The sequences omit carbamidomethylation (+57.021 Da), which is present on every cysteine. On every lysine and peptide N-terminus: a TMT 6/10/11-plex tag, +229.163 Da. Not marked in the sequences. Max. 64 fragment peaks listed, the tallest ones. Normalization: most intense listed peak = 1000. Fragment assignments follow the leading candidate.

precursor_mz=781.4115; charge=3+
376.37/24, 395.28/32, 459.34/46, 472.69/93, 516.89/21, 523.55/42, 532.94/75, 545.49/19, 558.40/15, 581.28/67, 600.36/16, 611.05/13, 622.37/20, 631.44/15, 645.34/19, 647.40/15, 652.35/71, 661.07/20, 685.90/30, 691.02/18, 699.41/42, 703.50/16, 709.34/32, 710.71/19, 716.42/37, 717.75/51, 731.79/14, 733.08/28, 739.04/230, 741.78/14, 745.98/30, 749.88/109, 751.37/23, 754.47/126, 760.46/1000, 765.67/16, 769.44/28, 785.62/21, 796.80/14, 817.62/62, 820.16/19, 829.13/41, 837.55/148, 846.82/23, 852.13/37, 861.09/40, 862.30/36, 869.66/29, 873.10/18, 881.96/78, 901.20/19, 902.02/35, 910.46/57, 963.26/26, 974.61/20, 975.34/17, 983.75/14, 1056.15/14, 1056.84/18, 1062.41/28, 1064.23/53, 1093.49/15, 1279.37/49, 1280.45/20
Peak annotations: 376.37 y1 +K; 622.37 y3 +VM(+15.99); 709.34 y4 +S; 472.69 b6^2+; 661.07 b9^2+ +M(+15.99)ET; 817.62 b12^2+ +IEA; 861.09 b13^2+ +S; 910.46 b14^2+ +V
Top hit: TIRPMDM(+15.99)ETIEASVM(+15.99)K [possible] or TIRPM(+15.99)DMETIEASVM(+15.99)K [unlikely]
These differ only in where the modification sits.
Source protein: Pyruvate dehydrogenase E1 component subunit beta, mitochondrial (PDHB, P11177)
Position in protein: 270-285
Organism: Homo sapiens

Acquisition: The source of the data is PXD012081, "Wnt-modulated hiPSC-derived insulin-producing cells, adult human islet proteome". Sample species: Homo sapiens. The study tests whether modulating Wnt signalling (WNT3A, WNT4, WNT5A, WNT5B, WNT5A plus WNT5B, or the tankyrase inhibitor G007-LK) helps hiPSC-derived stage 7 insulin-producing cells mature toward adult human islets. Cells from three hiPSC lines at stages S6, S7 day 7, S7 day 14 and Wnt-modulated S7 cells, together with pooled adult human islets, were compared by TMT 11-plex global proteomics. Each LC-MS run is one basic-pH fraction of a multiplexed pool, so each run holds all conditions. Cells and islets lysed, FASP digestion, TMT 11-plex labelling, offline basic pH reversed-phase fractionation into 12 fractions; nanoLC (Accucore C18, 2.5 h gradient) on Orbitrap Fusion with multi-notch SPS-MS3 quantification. Recorded for this sample: run type: fraction series; material: hiPSC-derived pancreatic endocrine cells and adult pancreatic islets (mixed in TMT pool); extract: basic pH reversed-phase peptide fraction. Protein digestion was performed with trypsin. The spectra come from Orbitrap Fusion, and fragmentation was by CID. MS2 resolution: low (0.5 m/z tolerance).